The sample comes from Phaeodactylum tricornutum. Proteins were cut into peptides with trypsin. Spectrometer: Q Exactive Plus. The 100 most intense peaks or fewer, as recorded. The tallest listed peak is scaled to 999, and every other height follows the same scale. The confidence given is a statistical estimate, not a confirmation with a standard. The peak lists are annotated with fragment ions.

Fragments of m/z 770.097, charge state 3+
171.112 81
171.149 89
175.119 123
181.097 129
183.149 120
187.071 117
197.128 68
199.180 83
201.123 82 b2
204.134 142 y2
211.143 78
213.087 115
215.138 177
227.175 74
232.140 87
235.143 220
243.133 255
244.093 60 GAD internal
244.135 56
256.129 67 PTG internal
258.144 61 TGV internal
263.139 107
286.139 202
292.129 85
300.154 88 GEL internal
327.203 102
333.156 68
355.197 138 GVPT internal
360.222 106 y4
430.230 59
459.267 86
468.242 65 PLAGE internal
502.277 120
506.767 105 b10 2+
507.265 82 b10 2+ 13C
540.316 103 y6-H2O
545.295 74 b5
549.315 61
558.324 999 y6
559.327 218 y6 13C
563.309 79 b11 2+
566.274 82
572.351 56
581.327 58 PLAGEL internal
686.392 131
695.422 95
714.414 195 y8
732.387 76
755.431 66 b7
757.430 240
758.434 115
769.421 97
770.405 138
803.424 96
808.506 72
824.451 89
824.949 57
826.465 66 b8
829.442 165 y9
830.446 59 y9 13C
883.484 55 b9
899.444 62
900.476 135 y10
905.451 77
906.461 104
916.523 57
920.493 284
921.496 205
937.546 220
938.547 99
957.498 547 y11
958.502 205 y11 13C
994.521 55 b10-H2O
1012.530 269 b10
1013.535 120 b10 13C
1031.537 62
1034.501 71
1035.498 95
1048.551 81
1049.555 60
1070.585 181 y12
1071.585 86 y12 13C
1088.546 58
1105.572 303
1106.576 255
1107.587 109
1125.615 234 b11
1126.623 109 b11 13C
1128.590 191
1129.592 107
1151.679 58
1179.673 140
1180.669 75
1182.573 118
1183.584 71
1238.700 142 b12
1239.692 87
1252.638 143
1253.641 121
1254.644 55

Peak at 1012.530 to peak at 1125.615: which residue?
Subtraction gives 113.085, which matches the residue mass of leucine or isoleucine (L/I) (113.084).

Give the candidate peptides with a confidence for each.
ISKDTPLAGELLIGADGVPTGVGK (high)

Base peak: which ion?
The identity of the m/z 558.324 peak is y6: the last 6 residues (PTGVGK), charge 1+.